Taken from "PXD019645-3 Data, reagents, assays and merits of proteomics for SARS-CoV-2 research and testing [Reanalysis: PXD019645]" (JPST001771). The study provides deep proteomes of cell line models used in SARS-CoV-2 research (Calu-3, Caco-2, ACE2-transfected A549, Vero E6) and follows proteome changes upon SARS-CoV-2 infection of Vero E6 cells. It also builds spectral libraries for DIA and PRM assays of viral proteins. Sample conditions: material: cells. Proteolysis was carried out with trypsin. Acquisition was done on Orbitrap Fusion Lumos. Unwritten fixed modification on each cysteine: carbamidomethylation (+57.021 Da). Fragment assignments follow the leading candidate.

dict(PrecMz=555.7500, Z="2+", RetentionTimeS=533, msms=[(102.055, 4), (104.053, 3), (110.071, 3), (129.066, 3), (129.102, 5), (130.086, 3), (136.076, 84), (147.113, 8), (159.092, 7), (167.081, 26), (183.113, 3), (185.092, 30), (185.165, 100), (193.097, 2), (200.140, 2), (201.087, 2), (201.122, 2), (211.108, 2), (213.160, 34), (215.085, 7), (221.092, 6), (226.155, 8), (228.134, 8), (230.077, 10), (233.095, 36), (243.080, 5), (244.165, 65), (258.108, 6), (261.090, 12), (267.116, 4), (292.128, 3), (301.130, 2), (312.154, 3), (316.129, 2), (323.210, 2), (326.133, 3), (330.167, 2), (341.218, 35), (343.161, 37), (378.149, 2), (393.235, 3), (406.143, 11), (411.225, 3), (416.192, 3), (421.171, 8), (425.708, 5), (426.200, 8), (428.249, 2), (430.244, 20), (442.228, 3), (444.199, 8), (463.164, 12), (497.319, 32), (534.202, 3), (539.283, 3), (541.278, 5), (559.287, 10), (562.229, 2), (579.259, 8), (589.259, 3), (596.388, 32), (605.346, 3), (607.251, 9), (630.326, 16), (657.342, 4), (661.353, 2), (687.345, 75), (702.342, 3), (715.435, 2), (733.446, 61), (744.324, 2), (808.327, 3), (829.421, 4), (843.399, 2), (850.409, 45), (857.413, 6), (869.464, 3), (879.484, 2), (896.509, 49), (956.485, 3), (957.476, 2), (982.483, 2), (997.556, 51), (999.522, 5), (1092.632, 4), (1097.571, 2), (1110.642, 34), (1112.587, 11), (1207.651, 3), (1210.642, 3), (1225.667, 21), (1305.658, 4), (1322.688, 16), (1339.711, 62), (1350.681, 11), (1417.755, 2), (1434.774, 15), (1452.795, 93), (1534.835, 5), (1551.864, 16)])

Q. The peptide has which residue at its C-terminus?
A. K, lysine.

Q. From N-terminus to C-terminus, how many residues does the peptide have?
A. It contains 9 residues.

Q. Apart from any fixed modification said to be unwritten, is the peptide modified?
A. The answer is no.

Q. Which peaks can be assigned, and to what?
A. 147.113: y1 +K, 244.165: y2 +P, 430.244: y3 +W, 559.287: y4 +E, 630.326: y5 +A, 687.345: y6 +G, 850.409: y7 +Y, 425.708: y7++, 261.090: b2 +EM, 129.102: y1-H2O, 130.086: y1-NH3, 226.155: y2-H2O, 541.278: y4-H2O, 243.080: b2-H2O, 406.143: b3-H2O, 463.164: b4-H2O, 534.202: b5-H2O, 102.055: a1, 233.095: a2, 258.108: int. GAE, 292.128: int. YGA, 421.171: int. YGAE, 104.053: imm(M), 136.076: imm(Y), 159.092: imm(W)

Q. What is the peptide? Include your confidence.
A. EMYGAEWPK (very high, 99%)
Likely co-fragmented peptide: LVINDLTYHVRPPK [z=3] - 213.160: b2, 341.218: y3, 497.319: y4, 596.388: y5, 733.446: y6, 896.509: y7, 997.556: y8, 1110.642: y9, 1225.667: y10, 1339.711: y11, 1452.795: y12, 1551.864: y13